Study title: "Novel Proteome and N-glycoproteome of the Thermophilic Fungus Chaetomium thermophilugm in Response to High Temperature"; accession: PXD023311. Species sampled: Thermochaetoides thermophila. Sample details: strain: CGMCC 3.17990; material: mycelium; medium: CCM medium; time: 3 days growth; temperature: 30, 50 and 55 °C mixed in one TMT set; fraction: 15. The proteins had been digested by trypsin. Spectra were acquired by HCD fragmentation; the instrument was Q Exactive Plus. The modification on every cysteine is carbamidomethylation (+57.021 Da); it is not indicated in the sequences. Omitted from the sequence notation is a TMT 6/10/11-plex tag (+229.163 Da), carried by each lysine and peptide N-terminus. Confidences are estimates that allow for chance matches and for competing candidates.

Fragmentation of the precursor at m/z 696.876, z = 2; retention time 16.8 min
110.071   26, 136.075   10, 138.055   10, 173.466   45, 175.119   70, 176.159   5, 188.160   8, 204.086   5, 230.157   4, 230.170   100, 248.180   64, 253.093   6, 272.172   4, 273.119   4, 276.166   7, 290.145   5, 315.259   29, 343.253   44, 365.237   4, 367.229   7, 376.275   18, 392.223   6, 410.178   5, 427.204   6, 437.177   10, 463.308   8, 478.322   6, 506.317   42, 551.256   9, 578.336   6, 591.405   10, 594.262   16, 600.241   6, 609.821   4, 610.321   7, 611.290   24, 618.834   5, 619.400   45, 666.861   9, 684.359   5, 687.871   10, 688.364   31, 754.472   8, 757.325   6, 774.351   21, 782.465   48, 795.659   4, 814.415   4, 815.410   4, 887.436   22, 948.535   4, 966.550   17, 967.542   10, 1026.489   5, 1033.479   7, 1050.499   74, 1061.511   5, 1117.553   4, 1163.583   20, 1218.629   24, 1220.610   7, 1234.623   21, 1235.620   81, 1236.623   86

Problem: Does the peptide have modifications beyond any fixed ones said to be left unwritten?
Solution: No, nothing to report.

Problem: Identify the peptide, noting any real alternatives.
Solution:
  IYIYPSHDR 99%

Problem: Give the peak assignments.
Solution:
110.07,immonium H
136.08,immonium Y
175.12,y(1)
230.17,tag ion
253.09,internal-HD
273.12,y(2)-NH3
290.15,y(2)
315.26,a(1)
343.25,b(1)
410.18,y(3)-NH3
427.20,y(3)
437.18,internal-PSHD
478.32,a(2)
506.32,b(2)
591.41,a(3)
594.26,y(5)-NH3
609.82,b(8)(2+)
611.29,y(5)
619.40,b(3)
687.87,prec-H2O(2+)
688.36,prec-NH3(2+)
754.47,a(4)
757.33,y(6)-NH3
774.35,y(6)
782.47,b(4)
887.44,y(7)
948.54,b(6)-H2O
966.55,b(6)
1033.48,y(8)-NH3
1050.50,y(8)
1218.63,b(8)

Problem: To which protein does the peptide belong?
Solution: Xylosidase-like protein (CTHT_0011440, G0S0W1, Chaetomium thermophilum), residues 22 to 30.